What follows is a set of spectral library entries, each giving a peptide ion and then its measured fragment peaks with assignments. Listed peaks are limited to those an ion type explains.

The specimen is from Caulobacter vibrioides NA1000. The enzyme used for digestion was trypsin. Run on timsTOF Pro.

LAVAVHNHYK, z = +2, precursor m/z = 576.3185
292.165|8 <y2-H2O>
399.203|8 <y6^2+>
503.264|9 <b9^2+>
519.780|16 <y9^2+>
561.280|23 <y4>
698.338|87 <y5>
705.402|26 <b7>
780.380|11 <y6-NH3>
797.405|47 <y6>
814.473|20 <a8>
842.465|19 <b8>
868.442|81 <y7>
967.504|40 <y8>
1151.632|100 <precursor>
Conf.: 99%

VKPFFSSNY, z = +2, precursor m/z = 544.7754
392.194|47 <internal PFF>
445.229|9 <b8-H2O^2+>
472.296|11 <b4>
536.258|8 <precursor-NH3^2+>
706.391|9 <b6>
793.418|10 <b7>
861.380|92 <y7>
907.451|100 <b8>
989.473|21 <y8>
Conf.: 99%

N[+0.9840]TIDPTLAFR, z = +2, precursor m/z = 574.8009
217.081|5 <b2>
312.157|5 <b3-H2O>
322.186|4 <y2>
393.228|3 <y3>
445.190|7 <b4>
506.303|4 <y4>
565.783|3 <precursor-H2O^2+>
607.345|6 <y5>
686.394|7 <y6-H2O>
704.410|100 <y6>
819.435|71 <y7>
932.513|14 <y8>
Conf.: 95%

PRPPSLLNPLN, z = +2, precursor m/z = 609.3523
254.162|26 <b2>
324.692|12 <b6^2+>
343.198|25 <y3>
457.246|11 <y4>
486.787|39 <b9^2+>
535.303|15 <b5>
600.359|10 <precursor-H2O^2+>
620.386|10 <a6>
648.390|23 <b6>
761.469|60 <b7>
875.505|100 <b8>
972.568|74 <b9>
1085.634|34 <b10>
Conf.: 99%